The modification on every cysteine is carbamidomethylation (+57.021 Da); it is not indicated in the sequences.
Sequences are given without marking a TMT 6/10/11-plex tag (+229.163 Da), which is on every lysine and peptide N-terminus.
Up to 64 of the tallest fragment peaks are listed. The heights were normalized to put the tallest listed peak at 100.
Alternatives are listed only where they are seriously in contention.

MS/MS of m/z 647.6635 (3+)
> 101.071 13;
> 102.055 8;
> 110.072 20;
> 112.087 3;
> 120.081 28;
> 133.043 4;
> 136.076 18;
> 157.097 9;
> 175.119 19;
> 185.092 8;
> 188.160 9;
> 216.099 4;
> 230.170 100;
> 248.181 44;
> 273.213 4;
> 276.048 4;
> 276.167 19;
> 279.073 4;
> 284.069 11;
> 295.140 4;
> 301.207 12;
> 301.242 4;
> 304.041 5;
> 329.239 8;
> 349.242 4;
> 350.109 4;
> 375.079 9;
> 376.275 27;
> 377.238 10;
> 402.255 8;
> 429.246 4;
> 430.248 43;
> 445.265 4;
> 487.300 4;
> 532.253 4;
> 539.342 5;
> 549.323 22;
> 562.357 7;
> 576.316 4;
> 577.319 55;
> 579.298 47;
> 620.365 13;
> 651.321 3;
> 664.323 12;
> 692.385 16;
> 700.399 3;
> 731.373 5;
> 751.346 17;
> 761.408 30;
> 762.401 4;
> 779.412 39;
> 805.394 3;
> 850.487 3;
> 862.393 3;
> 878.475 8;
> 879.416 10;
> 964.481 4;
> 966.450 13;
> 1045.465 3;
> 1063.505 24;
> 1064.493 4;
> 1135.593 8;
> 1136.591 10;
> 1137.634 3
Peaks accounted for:
| m/z | ion |
|---|---|
| 175.119 | y1 +R |
| 276.167 | y2 +T |
| 664.323 | y6 |
| 751.346 | y7 +S |
| 879.416 | y8 +Q |
| 966.450 | y9 +S |
| 1063.505 | y10 +P |
| 532.253 | y10^2+ |
| 377.238 | b1 +F |
| 579.298 | b3 +SD |
| 692.385 | b4 +L |
| 779.412 | b5 +S |
| 878.475 | b6 +V |
| 862.393 | y8-NH3 |
| 761.408 | b5-H2O |
| 349.242 | a1 |
| 850.487 | a6 |
| 101.071 | Q immonium |
| 102.055 | E immonium |
| 112.087 | R-NH3 immonium |
| 120.081 | F immonium |
| 230.170 | whole tag |
Top candidate: FSDLSVPSQSSTAETR
Posterior probability: 99%
Chemical formula: C79[13C]4H134N21[15N]O31
Calculated mass: 1939.9690 Da
Precursor mass error: -0.2 ppm
Matched intensity: 50%
Backbone bonds with an ion: 11 of 15
From protein: Serpin domain-containing protein (SERPING1, A0ABI7Y7Z6)
Precursor neutral mass: 1939.969 Da
Termini: one end was not made by the enzyme
Residues whose order the peaks leave open: S2-D3, S11-E14

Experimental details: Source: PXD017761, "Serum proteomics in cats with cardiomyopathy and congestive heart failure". Species: Felis catus. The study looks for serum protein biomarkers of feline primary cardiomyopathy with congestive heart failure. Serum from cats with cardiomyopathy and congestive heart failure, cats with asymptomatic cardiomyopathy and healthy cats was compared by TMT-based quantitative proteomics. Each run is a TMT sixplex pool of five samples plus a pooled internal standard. Sample conditions: material: serum. Peptides were generated by digestion with trypsin. The experiment used Q Exactive as its mass spectrometer.